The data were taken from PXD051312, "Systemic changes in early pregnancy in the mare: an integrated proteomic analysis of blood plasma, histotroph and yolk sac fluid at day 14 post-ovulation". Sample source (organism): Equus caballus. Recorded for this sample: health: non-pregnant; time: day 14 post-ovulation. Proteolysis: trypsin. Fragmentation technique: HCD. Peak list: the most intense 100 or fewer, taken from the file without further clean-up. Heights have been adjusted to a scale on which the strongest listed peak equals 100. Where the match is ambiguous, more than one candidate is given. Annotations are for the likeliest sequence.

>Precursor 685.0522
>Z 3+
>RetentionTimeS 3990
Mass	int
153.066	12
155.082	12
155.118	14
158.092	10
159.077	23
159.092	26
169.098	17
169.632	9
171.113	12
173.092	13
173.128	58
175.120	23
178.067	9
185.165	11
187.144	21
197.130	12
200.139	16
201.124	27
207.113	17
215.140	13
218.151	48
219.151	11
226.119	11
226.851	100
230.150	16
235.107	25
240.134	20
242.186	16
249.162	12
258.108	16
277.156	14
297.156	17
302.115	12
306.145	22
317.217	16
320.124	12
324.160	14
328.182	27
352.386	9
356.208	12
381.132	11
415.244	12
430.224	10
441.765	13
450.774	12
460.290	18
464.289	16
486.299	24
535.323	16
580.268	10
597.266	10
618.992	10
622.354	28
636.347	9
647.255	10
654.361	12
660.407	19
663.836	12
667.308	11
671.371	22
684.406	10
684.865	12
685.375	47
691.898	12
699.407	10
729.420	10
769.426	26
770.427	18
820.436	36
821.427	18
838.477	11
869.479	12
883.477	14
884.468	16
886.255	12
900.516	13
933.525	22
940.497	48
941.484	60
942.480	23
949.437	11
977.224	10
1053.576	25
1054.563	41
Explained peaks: y2 at 218.151, y3 at 317.217, y4 at 464.289, y5 at 535.323, y6 at 622.354, y7 at 769.426, y8 at 884.468, y9 at 941.484, y10 at 1054.563, y13(2+) at 691.898, b2 at 173.092, b4 at 430.224, b6 at 671.371, b8 at 900.516, y2-H2O at 200.139, y2-NH3 at 201.124, b2-H2O at 155.082, b8-NH3 at 883.477, b8-H2O(2+) at 441.765, int FSA at 306.145, int GN(+0.98)F at 320.124, y7 13C at 770.427, y9 13C at 942.480
Likeliest peptide: ATKEQLKTVLGN(+0.98)FSAFVAK
Conf.: tentative, 50%
Runners-up: ATKEQLKTVLGNFSAFVAK as its M+1 isotope (tentative, 40%)